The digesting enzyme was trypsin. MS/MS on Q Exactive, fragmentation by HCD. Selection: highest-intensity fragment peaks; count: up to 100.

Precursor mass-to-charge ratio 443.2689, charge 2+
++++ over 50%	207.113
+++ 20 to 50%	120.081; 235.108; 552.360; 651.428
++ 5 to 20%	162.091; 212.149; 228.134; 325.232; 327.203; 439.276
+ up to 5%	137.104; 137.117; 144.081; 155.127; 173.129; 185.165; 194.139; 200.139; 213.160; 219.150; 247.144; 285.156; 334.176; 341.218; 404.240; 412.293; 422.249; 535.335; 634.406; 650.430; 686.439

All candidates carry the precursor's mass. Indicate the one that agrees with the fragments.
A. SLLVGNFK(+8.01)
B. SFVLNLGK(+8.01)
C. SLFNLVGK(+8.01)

B, namely SFVLNLGK(+8.01). The matched b and y ions number 1 for A, 8 for B and 2 for C.

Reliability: near certain
Fragment matches:
  155.127 y1
  212.149 y2
  325.232 y3
  439.276 y4
  552.360 y5
  651.428 y6
  235.108 b2
  334.176 b3
  137.117 y1-H2O
  194.139 y2-H2O
  422.249 y4-NH3
  535.335 y5-NH3
  634.406 y6-NH3
  207.113 a2
  185.165 VL-CO internal
  200.139 LN-CO internal
  213.160 VL internal
  219.150 FV-CO internal
  228.134 LN internal
  247.144 FV internal
  285.156 NLG internal
  327.203 VLN internal
  341.218 LNL internal
  120.081 immonium F